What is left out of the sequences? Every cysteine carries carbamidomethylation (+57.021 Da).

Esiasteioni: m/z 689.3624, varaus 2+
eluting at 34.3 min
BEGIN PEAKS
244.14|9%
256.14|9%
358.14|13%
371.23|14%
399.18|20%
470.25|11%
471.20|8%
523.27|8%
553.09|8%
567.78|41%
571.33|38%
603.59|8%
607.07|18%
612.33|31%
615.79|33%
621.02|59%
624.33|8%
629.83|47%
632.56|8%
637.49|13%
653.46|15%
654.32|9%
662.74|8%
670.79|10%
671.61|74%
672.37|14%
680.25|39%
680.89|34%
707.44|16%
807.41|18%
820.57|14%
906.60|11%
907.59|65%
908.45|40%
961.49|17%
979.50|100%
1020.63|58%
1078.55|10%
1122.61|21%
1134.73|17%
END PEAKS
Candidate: NENISLK(+8)GEETK(+8) (confidence 0.99)
Monoisotopic mass: 1376.7118 Da
Backbone bonds with an ion: 9 of 11
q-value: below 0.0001
Protein's organism: Staphylococcus aureus
Observed mass: 1376.710 Da
Fragment annotation:
y8: 907.59
y9: 1020.63
y10^2: 567.78
y8+i: 908.45
precursor-18^2: 680.25
y5: 571.33
b11^2: 612.33
b10: 1122.61
b7: 807.41
y10: 1134.73
y6: 707.44
b6-18: 653.46
y7: 820.57
b3: 358.14
b2: 244.14
y2: 256.14
b11-18^2: 603.59
y11^2: 632.56

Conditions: Species: Staphylococcus aureus subsp. aureus str. Newman. Digestion of the proteins employed trypsin. Peptide fragmentation: CID. Expect fragment mass errors of up to 0.5 m/z.